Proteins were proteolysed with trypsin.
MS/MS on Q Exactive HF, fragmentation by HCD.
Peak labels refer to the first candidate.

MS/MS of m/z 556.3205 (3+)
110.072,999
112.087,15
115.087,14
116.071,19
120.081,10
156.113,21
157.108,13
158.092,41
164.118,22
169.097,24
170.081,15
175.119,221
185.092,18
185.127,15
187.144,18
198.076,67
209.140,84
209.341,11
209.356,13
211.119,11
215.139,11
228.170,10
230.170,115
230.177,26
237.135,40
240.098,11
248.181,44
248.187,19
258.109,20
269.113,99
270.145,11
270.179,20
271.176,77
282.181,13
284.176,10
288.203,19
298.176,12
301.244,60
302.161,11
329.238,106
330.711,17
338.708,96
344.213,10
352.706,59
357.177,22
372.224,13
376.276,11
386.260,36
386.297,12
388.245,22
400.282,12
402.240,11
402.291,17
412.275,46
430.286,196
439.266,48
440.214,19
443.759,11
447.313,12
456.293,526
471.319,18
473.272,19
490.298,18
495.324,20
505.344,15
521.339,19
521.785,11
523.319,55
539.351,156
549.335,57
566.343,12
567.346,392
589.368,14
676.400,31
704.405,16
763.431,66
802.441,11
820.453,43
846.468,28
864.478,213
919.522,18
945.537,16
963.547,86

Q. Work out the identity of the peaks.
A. 175.12 -> y1+ | 288.20 -> y2+ | 490.30 -> y4+ | 589.37 -> y5+ | 676.40 -> y6+ | 763.43 -> y7+ | 864.48 -> y8+ | 963.55 -> y9+ | 329.24 -> b1+ | 430.29 -> b2+ | 567.35 -> b3+ | 284.18 -> b3++ | 704.41 -> b4+ | 352.71 -> b4++ | 402.24 -> b5++ | 157.11 -> y1-H2O+ | 158.09 -> y1-NH3+ | 271.18 -> y2-NH3+ | 372.22 -> y3-NH3+ | 473.27 -> y4-NH3+ | 846.47 -> y8-H2O+ | 945.54 -> y9-H2O+ | 412.28 -> b2-H2O+ | 549.34 -> b3-H2O+ | 443.76 -> b6-H2O++ | 301.24 -> a1+ | 402.29 -> a2+ | 539.35 -> a3+ | 187.14 -> int. TL-CO | 209.14 -> int. HV-CO | 215.14 -> int. TL | 237.14 -> int. HV | 110.07 -> Imm-H | 112.09 -> Imm-R-NH3 | 230.17 -> whole tag

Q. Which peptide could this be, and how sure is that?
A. (tmt)-VTHHVTSSVTTLR 0.99

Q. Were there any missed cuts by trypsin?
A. Missed sites: 0.